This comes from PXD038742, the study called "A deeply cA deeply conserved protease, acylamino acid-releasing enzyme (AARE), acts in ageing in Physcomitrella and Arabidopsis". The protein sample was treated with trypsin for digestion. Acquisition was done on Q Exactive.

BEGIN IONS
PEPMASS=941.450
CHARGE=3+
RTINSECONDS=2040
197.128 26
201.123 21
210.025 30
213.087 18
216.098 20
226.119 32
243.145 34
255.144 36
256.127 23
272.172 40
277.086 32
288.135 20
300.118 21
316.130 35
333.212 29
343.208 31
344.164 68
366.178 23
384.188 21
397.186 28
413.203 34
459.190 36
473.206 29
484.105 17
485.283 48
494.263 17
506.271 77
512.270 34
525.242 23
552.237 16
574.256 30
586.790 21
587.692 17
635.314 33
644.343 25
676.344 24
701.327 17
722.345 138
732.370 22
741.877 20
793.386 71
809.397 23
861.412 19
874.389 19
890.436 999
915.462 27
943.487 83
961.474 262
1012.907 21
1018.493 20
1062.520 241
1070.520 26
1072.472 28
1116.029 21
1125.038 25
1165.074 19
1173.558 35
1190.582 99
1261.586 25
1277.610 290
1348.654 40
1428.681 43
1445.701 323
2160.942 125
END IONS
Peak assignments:
272.172: y(2) +PR
343.208: y(3) +A
506.271: y(4) +Y
635.314: y(5) +E
722.345: y(6) +S
793.386: y(7) +A
890.436: y(8) +P
961.474: y(9) +A
1062.520: y(10) +T
1190.582: y(11) +Q
1277.610: y(12) +S
1348.654: y(13) +A
1445.701: y(14) +P
201.123: b(2) +IS
413.203: b(4) +DP
512.270: b(5) +V
255.144: y(2)-NH3
1173.558: y(11)-NH3
586.790: y(11)-H2O²⁺
1428.681: y(14)-NH3
494.263: b(5)-H2O
197.128: internal PV
213.087: internal DP
216.098: internal SQ
243.145: internal NK
256.127: internal PAS
277.086: internal M[Oxidation]E
300.118: internal SDP
316.130: internal M[Oxidation]PA
344.164: internal PVM[Oxidation]
384.188: internal PASQ
459.190: internal DPVM[Oxidation]
473.206: internal PVM[Oxidation]E
574.256: internal PVM[Oxidation]ET
Leading candidate: ISDPVM[Oxidation]ETVNKM[Oxidation]PASQTAPASEYAPR (prob. 99%)
Modified residues: oxidation on M6 and oxidation on M12
Formula: C119H192N32O43S2
Cleavages seen: 16 of 25
Order not fixed by the main ion series: I1-S2, D3-P4, M6-M12, P25-R26